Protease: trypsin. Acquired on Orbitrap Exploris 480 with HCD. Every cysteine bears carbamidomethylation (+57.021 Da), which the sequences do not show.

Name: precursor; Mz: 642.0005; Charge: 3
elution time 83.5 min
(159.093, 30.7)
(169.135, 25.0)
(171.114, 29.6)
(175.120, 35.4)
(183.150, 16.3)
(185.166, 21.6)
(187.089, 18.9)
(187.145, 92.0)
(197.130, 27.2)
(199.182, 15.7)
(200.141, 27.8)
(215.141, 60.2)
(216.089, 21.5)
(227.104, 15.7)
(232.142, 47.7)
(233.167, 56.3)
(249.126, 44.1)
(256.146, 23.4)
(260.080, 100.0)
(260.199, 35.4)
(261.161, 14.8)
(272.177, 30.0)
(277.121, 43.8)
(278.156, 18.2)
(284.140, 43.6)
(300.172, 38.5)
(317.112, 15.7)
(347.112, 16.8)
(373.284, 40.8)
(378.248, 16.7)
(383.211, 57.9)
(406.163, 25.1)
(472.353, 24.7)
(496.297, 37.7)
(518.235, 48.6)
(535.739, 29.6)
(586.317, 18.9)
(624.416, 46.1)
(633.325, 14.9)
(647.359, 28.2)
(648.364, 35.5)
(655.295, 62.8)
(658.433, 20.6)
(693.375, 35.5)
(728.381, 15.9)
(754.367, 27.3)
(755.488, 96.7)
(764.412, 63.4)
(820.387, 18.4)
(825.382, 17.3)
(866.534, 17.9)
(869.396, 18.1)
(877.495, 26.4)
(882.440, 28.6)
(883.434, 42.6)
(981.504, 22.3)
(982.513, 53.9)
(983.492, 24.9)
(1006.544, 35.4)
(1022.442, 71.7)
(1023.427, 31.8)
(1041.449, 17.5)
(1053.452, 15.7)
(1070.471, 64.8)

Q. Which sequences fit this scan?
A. LGNQHM[+15.9949]QSEQPWVLLK
Reliability: confident
Competing matches: none in contention

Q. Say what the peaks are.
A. 755.488 -> y6, 187.145 -> y3++, 383.211 -> internal-PWV, 373.284 -> y3, 496.297 -> internal-PWVL, 260.199 -> y2, 159.093 -> imm. W, 171.114 -> b2, 472.353 -> y4, 658.433 -> y5, 1041.449 -> b9, 378.248 -> y6++

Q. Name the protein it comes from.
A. Methionine--tRNA ligase, cytoplasmic (BmMRS, A0A0D6A6H2), residues 708 to 723 (other genes whose proteins hold it: 1).

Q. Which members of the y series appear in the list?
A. y2, y3, y4, y5 and y6.

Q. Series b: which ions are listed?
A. b2 and b9.

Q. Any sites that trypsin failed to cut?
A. Zero.